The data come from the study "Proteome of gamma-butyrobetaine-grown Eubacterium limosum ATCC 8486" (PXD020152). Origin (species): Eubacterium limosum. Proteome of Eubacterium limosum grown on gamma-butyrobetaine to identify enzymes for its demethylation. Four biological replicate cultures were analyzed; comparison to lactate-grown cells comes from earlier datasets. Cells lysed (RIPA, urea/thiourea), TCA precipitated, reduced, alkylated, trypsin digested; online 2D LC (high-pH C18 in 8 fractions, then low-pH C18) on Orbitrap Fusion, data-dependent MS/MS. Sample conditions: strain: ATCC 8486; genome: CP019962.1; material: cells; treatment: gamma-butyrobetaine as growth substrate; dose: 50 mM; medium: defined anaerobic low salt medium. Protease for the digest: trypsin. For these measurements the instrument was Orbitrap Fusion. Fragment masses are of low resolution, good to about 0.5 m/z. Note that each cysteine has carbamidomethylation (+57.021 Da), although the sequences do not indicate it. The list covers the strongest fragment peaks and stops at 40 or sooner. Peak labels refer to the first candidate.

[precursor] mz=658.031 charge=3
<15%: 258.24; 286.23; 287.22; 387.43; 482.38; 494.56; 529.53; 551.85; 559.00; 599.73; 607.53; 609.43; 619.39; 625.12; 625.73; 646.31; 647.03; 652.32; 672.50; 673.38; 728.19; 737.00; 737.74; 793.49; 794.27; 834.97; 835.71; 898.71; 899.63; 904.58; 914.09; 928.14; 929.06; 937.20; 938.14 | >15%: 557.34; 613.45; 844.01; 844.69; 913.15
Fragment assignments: 258.24 a2 | 286.23 b2 | 494.56 y9^2+ | 557.34 y15-H2O^3+ or y15-NH3^3+ | 619.39 y16-H2O^3+ or y16-NH3^3+ | 625.12 y16^3+ | 672.50 y12^2+ | 737.00 y13^2+ | 793.49 y14^2+ | 834.97 y15-H2O^2+ | 844.01 y15^2+ | 904.58 b16-H2O^2+ | 928.14 y16-H2O^2+ | 937.20 y16^2+
Assignment: VWTLENIEVDKTNIGLK - 0.99
Elemental formula: C89H146N22O28
Share of listed intensity explained: 47%
Bond coverage: 6 of 16
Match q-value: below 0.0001
Measured neutral mass: 1971.071 Da
Residues the ladder does not order: N6-E8, V9-K17